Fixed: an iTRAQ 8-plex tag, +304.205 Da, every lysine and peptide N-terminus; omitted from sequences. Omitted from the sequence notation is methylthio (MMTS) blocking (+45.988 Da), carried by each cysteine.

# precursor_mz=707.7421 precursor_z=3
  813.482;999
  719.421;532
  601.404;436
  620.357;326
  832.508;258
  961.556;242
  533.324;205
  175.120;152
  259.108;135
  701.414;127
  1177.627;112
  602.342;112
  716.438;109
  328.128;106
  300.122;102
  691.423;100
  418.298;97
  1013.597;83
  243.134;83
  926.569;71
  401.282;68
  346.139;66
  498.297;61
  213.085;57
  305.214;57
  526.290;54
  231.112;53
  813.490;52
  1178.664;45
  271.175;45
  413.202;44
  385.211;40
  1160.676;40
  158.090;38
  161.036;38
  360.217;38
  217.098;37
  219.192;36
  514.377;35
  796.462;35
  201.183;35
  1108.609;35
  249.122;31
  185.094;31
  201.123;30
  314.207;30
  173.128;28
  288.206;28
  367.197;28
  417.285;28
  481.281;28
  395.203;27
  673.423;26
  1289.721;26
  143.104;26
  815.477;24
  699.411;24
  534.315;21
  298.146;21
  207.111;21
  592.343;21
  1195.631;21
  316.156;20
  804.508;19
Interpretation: LDSVIEFSIPDSLLIR
ID confidence: firm
PTMs: only the fixed ones
Precursor error: +0.4 ppm
Explained intensity: 79%
Cleavages seen: 15 of 15
Measured neutral mass: 2120.204 Da
Residues the ladder does not order: none
Matched peaks: 175.120 -> y(1)+; 288.206 -> y(2)+; 401.282 -> y(3)+; 514.377 -> y(4)+; 601.404 -> y(5)+; 716.438 -> y(6)+; 813.482 -> y(7)+; 926.569 -> y(8)+; 1013.597 -> y(9)+; 1160.676 -> y(10)+; 1289.721 -> y(11)+; 418.298 -> b(1)+; 533.324 -> b(2)+; 620.357 -> b(3)+; 719.421 -> b(4)+; 832.508 -> b(5)+; 961.556 -> b(6)+; 1108.609 -> b(7)+; 1195.631 -> b(8)+; 158.090 -> y(1)-NH3+; 271.175 -> y(2)-NH3+; 699.411 -> y(6)-NH3+; 796.462 -> y(7)-NH3+; 498.297 -> y(9)-H2O++; 602.342 -> b(3)-H2O+; 701.414 -> b(4)-H2O+; 1177.627 -> b(8)-H2O+; 173.128 -> internal-SI-CO; 185.094 -> internal-PD-CO; 201.123 -> internal-SI; 213.085 -> internal-PD; 243.134 -> internal-IE; 314.207 -> internal-SLL; 413.202 -> internal-SIPD; 526.290 -> internal-PDSLL; 305.214 -> whole tag

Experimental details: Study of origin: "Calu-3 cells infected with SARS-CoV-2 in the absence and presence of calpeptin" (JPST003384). The sample material stems from Homo sapiens. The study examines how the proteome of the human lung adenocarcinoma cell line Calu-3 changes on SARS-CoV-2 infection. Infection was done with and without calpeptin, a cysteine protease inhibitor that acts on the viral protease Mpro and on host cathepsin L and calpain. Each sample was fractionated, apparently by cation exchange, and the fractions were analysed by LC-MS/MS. Sample conditions: strain: Calu-3; material: cells. The protease here was trypsin. The mass spectrometer was TripleTOF 5600.